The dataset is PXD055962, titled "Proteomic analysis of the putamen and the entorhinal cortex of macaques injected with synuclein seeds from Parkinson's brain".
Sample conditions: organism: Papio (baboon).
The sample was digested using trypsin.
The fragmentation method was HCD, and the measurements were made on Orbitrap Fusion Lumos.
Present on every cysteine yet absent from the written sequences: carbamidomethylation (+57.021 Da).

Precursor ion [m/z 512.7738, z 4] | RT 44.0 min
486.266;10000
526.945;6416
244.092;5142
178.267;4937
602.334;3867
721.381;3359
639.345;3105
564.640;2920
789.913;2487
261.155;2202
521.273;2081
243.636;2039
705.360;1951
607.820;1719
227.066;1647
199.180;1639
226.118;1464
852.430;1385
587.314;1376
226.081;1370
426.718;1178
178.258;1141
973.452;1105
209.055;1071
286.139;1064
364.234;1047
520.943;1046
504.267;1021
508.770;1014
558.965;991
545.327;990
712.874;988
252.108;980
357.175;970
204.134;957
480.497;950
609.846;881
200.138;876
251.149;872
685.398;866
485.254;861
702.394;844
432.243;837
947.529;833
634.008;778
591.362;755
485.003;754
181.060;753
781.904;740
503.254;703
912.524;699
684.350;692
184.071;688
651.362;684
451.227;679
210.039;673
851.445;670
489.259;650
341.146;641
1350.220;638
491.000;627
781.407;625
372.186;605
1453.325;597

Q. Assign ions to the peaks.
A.
- 261.155: y2 +NK
- 486.266: y4 +PQ
- 243.636: y4²⁺
- 587.314: y5 +T
- 973.452: y8 +EEQ
- 607.820: y10²⁺ +LK
- 721.381: y12²⁺ +NL
- 789.913: y13²⁺ +H
- 526.945: y13³⁺
- 564.640: y14³⁺ +I
- 602.334: y15³⁺ +L
- 244.092: b2 +DQ
- 357.175: b3 +L
- 947.529: b8
- 781.904: b13²⁺
- 372.186: y3-NH3
- 712.874: y12-NH3²⁺
- 781.407: y13-NH3²⁺
- 226.081: b2-H2O
- 227.066: b2-NH3
- 226.118: int. PQ
- 251.149: int. IH
- 252.108: int. HN
- 364.234: int. LIH

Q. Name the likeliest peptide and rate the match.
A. DQLIHNLLKEEQTPQNK (prob. 99%)

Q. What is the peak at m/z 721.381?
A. The signal at m/z 721.381 is annotated y12²⁺: the last 12 residues (NLLKEEQTPQNK), charge 2+.